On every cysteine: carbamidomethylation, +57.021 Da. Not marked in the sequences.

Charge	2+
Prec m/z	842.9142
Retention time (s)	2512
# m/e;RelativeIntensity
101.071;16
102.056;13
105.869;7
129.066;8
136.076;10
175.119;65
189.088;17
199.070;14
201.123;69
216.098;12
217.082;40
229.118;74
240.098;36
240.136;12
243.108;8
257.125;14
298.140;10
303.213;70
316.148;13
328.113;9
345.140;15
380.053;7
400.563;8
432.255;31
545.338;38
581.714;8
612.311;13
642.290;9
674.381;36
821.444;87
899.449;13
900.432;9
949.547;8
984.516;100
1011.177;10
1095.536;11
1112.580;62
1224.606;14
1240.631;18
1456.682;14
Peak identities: 175.12 [y1 +R], 303.21 [y2 +K], 432.26 [y3 +E], 545.34 [y4 +I], 674.38 [y5 +E], 821.44 [y6 +F], 984.52 [y7 +Y], 1112.58 [y8 +Q], 1240.63 [y9 +Q], 1456.68 [y11 +SE], 229.12 [b2 +VE], 316.15 [b3 +S], 1095.54 [y8-NH3], 612.31 [y9-NH3(2+)], 298.14 [b3-H2O], 201.12 [a2], 189.09 [internal ES-CO], 199.07 [internal ES-H2O], 217.08 [internal ES], 257.13 [internal QQ], 345.14 [internal SEQ], 101.07 [Imm-Q], 102.06 [Imm-E], 136.08 [Imm-Y]
Best candidate: VESEQQYFEIEKR
Probability: 99%
Next best: nothing close
Precursor error: +2.0 ppm; Share of listed intensity explained: 83%; Organism: Homo sapiens; Order not fixed by the main ion series: V1-E2

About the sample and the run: The biological source of the sample is Homo sapiens. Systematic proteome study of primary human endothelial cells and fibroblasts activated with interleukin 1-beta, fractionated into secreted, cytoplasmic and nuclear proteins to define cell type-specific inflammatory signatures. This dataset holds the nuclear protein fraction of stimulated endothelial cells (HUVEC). Sample conditions: strain: HUVEC (primary human umbilical vein endothelial cells); material: endothelial cells; treatment: interleukin 1-beta; extract: nuclear protein fraction; method: label-free DDA, Q Exactive. Enzymatic digestion was performed using trypsin. Method used for fragmentation: HCD.